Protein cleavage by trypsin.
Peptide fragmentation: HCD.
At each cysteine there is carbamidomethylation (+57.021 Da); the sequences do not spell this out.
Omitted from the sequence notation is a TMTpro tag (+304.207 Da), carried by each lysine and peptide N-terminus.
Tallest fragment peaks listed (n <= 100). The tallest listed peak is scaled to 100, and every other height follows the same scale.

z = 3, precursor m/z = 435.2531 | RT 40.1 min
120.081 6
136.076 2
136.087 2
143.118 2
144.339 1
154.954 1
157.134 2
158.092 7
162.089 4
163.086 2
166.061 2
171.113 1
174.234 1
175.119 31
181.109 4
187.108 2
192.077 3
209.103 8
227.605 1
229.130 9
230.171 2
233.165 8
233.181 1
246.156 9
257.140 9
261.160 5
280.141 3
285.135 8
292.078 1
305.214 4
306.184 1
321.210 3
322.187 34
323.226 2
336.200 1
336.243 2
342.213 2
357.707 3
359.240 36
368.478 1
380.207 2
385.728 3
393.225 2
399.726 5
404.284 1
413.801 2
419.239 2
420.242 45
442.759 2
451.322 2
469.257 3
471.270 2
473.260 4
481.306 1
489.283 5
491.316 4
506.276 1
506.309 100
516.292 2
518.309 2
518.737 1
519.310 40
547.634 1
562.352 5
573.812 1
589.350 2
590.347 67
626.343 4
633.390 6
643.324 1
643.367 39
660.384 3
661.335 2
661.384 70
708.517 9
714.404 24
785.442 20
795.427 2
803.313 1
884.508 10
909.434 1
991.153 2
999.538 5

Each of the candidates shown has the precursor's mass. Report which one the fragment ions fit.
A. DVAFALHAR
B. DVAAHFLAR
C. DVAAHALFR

B, peptide DVAAHFLAR.

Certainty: 0.99
Fragment matches:
- y4, 506.309
- b4, 661.384
- b3, 590.347
- b1, 420.242
- b2, 519.310
- y5, 643.367
- y3, 359.240
- y5(2+), 322.187
- y1, 175.119
- y6, 714.404
- y7, 785.442
- y8, 884.508
- y2-NH3, 229.130
- y2, 246.156
- internal-HF-CO, 257.140
- internal-HF, 285.135
- internal-FL-CO, 233.165
- internal-AH, 209.103
- y1-NH3, 158.092
- F immonium, 120.081
- a4, 633.390
- y4-NH3, 489.283
- internal-FL, 261.160
- a3, 562.352
- b5(2+), 399.726
- tag ion, 305.214
- internal-AH-CO, 181.109
- y5-NH3, 626.343
- a2, 491.316
- b6(2+), 473.260
- y6(2+), 357.707
- internal-AHFL, 469.257
- internal-AAH, 280.141
- y8(2+), 442.759
- internal-VA-CO, 143.118
- y7(2+), 393.225
- y3-NH3, 342.213
- internal-VA, 171.113